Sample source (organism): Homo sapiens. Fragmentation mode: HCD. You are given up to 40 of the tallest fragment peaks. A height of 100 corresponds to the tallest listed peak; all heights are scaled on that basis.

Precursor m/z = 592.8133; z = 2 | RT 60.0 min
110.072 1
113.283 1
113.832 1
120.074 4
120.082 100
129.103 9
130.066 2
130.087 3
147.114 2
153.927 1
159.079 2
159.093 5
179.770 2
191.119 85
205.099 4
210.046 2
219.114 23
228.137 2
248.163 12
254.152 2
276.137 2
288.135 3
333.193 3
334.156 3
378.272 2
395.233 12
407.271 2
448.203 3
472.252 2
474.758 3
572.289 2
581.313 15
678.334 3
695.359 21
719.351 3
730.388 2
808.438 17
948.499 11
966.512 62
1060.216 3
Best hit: AFGTLNWFTK, probability 99%
Chemical formula: C58H81N13O14 | Mass error: +8.0 ppm | Share of listed intensity explained: 91% | Backbone bonds with an ion: 8 of 9 | Protein's organism: Homo sapiens | Stretches of unproven order: A1-F2
Labelled peaks: immonium F 120.082; y1-H2O+ 129.103; y1-NH3+ 130.087; y1+ 147.114; GT internal 159.079; immonium W 159.093; a2+ 191.119; FG internal 205.099; b2+ 219.114; LN internal 228.137; y2+ 248.163; b3+ 276.137; WF internal 334.156; y3+ 395.233; NWF internal 448.203; y8-H2O++ 474.758; y4+ 581.313; y5-NH3+ 678.334; y5+ 695.359; y6+ 808.438; y8-H2O+ 948.499; y8+ 966.512